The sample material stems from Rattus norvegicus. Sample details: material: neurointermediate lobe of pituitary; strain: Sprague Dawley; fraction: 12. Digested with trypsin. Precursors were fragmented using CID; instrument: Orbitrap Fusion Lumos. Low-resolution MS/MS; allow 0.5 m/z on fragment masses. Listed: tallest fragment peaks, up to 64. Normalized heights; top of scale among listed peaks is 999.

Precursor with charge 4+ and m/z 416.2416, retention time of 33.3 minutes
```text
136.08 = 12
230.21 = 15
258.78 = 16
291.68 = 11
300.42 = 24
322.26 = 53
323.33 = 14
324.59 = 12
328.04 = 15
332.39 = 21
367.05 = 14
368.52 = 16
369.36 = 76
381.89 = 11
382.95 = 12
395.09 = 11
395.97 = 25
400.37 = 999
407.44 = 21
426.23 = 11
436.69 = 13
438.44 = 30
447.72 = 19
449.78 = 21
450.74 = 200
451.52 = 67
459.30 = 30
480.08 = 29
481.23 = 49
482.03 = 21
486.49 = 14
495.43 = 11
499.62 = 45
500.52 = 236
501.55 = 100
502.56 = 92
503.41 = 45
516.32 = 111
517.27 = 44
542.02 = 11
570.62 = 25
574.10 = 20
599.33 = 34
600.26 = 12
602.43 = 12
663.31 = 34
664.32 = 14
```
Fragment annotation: 322.26 [y2], 459.30 [y3], 516.32 [y4], 663.31 [y5], 332.39 [y5^2], 369.36 [b1^2], 450.74 [b2^2], 500.52 [b3^2], 574.10 [b4^2], 517.27 [y4 isotope], 664.32 [y5 isotope]
Interpretation: [TMTpro]-K[TMTpro]YVM[Oxidation]GHFR (secure, 99%)
Elemental formula: C64[13C]14H122N16[15N]4O17S; Mass error: +0.3 ppm; Neutral mass: 1660.937 Da